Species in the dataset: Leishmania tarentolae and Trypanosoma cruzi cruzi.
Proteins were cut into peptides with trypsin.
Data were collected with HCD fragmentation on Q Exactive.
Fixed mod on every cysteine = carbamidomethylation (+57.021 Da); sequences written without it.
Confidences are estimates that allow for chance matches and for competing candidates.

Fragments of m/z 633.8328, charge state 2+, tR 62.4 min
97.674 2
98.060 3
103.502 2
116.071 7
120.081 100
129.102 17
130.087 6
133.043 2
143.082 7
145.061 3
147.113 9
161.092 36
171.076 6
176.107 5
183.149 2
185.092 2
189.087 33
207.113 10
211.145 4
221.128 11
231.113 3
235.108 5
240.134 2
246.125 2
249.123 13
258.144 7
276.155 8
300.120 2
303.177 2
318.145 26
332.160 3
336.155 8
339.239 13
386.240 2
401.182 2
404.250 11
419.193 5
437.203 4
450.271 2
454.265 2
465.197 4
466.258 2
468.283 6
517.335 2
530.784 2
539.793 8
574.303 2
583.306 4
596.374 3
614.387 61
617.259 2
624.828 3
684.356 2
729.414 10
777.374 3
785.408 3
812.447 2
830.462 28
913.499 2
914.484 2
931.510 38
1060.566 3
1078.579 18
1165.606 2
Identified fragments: [(147.113, "y1 +K"), (276.155, "y2 +E"), (404.250, "y3 +K"), (517.335, "y4 +L"), (614.387, "y5 +P"), (729.414, "y6 +D"), (830.462, "y7 +T"), (931.510, "y8 +T"), (466.258, "y8 2+"), (1078.579, "y9 +F"), (539.793, "y9 2+"), (1165.606, "y10 +S"), (583.306, "y10 2+"), (189.087, "b2 +TS"), (336.155, "b3 +F"), (437.203, "b4 +T"), (129.102, "y1-H2O"), (130.087, "y1-NH3"), (258.144, "y2-H2O"), (386.240, "y3-H2O"), (596.374, "y5-H2O"), (812.447, "y7-H2O"), (913.499, "y8-H2O"), (914.484, "y8-NH3"), (1060.566, "y9-H2O"), (530.784, "y9-H2O 2+"), (574.303, "y10-H2O 2+"), (171.076, "b2-H2O"), (318.145, "b3-H2O"), (419.193, "b4-H2O"), (161.092, "a2"), (624.828, "parent-H2O 2+"), (183.149, "int. PL-CO"), (207.113, "int. SF-CO"), (211.145, "int. PL"), (221.128, "int. FT-CO"), (231.113, "int. FT-H2O"), (235.108, "int. SF"), (249.123, "int. FT"), (339.239, "int. PLK"), (454.265, "int. DPLK"), (465.197, "int. FTTD"), (468.283, "int. PLKE"), (120.081, "imm. F")]
Sequences that fit: {"TSFTTDPLKEK": 0.99}
Theoretical neutral mass: 1265.6503 Da; Mass error: +0.6 ppm; Cleavages seen: 10 of 10; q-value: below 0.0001; From protein: Uncharacterized protein (LtaPh_0302100, A0A640K950); Residues: 215-225; Organism: Leishmania tarentolae; Residues the ladder does not order: none